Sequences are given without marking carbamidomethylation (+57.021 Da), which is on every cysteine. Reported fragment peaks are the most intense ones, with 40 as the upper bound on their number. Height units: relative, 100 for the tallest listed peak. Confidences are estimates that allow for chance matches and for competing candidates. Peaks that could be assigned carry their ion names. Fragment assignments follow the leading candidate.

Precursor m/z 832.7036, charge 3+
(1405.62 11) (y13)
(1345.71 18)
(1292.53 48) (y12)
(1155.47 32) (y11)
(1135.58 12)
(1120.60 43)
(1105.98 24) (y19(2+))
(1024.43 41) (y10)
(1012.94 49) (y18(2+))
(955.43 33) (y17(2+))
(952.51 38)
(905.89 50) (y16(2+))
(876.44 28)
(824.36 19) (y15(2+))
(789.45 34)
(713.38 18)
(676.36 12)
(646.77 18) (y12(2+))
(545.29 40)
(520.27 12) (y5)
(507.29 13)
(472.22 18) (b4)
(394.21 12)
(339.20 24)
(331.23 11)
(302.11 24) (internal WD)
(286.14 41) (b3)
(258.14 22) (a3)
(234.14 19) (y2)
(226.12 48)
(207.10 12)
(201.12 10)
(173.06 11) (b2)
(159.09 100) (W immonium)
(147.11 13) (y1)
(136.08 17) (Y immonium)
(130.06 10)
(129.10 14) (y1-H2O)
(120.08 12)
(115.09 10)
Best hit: DGLWDVYNQIHMGSCAENTASK 0.99
Modified residues: only the fixed ones
Chemical formula: C105H158N30O37S2
Precursor mass error: +1.8 ppm
Protein match: acetyl-CoA C-acetyltransferase (LOC116304251, A0A6P8IS66)
Order taken from the database: D1-G2, N8-Q9, G13-E17, N18-A20

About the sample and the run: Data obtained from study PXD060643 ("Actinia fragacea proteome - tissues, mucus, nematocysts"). Sample: Actinia fragacea. Proteolysis: trypsin. Measured on Q Exactive HF.